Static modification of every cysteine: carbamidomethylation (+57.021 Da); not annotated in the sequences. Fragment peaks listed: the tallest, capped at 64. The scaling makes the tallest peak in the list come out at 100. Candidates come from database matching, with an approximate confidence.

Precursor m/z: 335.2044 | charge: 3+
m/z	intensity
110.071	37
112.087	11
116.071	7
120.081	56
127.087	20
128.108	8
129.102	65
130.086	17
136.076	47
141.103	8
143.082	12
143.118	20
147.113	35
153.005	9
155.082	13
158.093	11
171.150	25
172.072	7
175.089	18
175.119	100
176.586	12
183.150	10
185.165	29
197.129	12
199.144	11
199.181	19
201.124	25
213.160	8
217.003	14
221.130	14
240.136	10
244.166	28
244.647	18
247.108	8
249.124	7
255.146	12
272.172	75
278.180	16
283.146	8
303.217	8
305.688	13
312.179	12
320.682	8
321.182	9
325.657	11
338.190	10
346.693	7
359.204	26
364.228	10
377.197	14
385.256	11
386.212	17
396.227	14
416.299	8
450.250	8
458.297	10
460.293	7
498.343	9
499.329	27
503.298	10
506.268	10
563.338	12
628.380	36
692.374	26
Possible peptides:
* IVVEM(+15.99)IKR (confidence 0.99)
Molecular formula: C44H82N12O12S
Precursor error: +1.8 ppm
Explained intensity: 23%
Backbone bonds with an ion: 6 of 7
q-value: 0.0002
Source protein: Exportin-5 (XPO5, Q9HAV4)
Protein positions: 119-126
Species: Homo sapiens
Observed mass: 1002.591 Da
Order not fixed by the main ion series: I1-V2
Identified fragments:
y1	175.119
y2	303.217
y3	416.299
y4	563.338
y5	692.374
y5(2+)	346.693
y6(2+)	396.227
b2	213.160
y1-17	158.093
y5-64	628.380
y6-64(2+)	364.228
a2	185.165
R-17 immonium	112.087

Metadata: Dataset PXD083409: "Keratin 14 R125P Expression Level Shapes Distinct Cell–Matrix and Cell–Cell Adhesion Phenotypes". Sample source (organism): Homo sapiens. Cells grown 72 h, crosslinked with DTBP, lysed in RIPA, cell bodies washed off, adhesion complexes scraped, acetone-precipitated, in-gel trypsin digested; nanoLC-MS/MS (UltiMate 3000, Q Exactive HF, 60 min gradient), Mascot/Scaffold spectral counting. The sample: material: integrin adhesion complexes from keratinocytes; time: 72 h culture; extract: DTBP-crosslinked integrin adhesion complex isolation, in-gel trypsin digestion. Digestion protease: trypsin. Instrument used: Q Exactive HF.